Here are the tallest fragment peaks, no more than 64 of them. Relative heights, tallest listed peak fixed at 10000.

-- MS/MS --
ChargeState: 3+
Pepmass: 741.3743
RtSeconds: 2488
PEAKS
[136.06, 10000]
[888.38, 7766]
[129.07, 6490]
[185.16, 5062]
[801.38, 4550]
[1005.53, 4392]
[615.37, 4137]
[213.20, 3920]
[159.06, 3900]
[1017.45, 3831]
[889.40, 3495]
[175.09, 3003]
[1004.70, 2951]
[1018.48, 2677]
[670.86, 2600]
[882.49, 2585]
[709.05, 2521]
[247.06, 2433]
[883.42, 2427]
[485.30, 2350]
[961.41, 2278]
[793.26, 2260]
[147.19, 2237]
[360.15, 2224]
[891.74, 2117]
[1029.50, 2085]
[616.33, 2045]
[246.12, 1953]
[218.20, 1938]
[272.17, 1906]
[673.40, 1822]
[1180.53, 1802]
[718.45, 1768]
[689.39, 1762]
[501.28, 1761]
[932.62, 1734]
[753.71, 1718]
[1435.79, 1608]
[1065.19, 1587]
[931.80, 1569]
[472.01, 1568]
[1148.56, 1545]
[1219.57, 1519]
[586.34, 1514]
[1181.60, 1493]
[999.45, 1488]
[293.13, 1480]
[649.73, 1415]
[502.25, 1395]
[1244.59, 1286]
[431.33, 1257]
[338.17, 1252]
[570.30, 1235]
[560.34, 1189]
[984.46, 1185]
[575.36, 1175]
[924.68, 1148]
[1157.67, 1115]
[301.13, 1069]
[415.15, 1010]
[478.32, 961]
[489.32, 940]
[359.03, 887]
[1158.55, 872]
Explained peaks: 147.19 [y(1)+]; 218.20 [y(2)+]; 478.32 [y(4)+]; 793.26 [y(6)+]; 1029.50 [y(8)+]; 1435.79 [y(12)+]; 718.45 [y(12)++]; 753.71 [y(13)++]; 882.49 [y(15)++]; 931.80 [y(16)++]; 1005.53 [y(17)++]; 670.86 [y(17)+++]; 213.20 [b(2)+]; 360.15 [b(3)+]; 359.03 [b(6)++]; 999.45 [b(9)+]; 129.07 [y(1)-H2O+]; 570.30 [b(5)-H2O+]; 185.16 [a(2)+]; 431.33 [a(4)+]; 560.34 [a(5)+]; 159.06 [imm. W]
Putative peptide: VIFVEKAPDGHHVWEMEAK - secure
Elemental formula: C102H152N26O28S
Mass error: +0.9 ppm
Taxon: Homo sapiens

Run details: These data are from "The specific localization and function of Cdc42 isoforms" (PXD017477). The sample analysed here came from Homo sapiens. The sample: strain: HEK; material: cell lysate; extract: GFP-Trap immunoprecipitation, on-bead trypsin/LysC digest; time: 2 days after transfection. Enzyme used for proteolysis: trypsin. Acquired on Orbitrap Fusion with HCD. Fragment m/z values are accurate only to about 0.5.